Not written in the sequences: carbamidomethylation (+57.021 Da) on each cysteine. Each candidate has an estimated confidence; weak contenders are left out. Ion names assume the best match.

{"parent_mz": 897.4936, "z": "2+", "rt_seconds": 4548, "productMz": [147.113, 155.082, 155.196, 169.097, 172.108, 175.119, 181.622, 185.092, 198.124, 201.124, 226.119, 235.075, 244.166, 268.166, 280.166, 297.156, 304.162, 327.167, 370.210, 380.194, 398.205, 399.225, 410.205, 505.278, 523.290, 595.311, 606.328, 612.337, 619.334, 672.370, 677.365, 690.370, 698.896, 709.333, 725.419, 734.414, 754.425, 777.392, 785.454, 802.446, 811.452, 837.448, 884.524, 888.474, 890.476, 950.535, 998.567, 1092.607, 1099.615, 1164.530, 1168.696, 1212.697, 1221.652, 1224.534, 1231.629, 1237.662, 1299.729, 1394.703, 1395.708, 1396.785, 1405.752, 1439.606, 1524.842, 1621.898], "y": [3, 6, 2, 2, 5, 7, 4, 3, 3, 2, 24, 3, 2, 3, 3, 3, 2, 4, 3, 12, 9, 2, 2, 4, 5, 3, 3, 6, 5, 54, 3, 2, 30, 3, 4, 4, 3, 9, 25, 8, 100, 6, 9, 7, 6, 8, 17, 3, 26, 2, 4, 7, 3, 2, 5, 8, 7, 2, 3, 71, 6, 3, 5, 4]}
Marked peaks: 811.452 = y16^2; 1396.785 = y13; 672.370 = y6; 698.896 = y13^2; 1099.615 = y10; 785.454 = y7; 226.119 = PGA internal; 998.567 = y9; 380.194 = b5-H2O; 398.205 = b5; 884.524 = y8; 802.446 = y16-H2O^2; 175.119 = y1; 1212.697 = y11; 1299.729 = y12; 155.082 = b2-H2O; 612.337 = PSLTNV internal; 1524.842 = y15; 523.290 = PGAPSL internal; 327.167 = b4; 734.414 = y14^2; 1621.898 = y16; 677.365 = b8-H2O; 370.210 = a5; 185.092 = PS internal; 201.124 = SL internal; 399.225 = PSLT internal; 304.162 = y2; 410.205 = PGAPS internal; 169.097 = AP internal
Rank 1: ATPGAPSLTNVIPTAVER
How sure: 99%
Next best: none in contention
Formula: C78H132N22O26; Precursor error: +2.4 ppm; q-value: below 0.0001; Measured neutral mass: 1792.973 Da

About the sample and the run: Sample species: Cricetulus griseus. Experimental condition: strain: CHO-K1GS (non-antibody producing); material: cell pellet; medium: CD FortiCHO with 4 mM L-glutamine; treatment: cycloheximide before harvest; dose: 100 µg/ml for 5 min; time: 96 h (exponential phase). enzyme=trypsin. Fragmentation was carried out by HCD, with Orbitrap Eclipse as the instrument.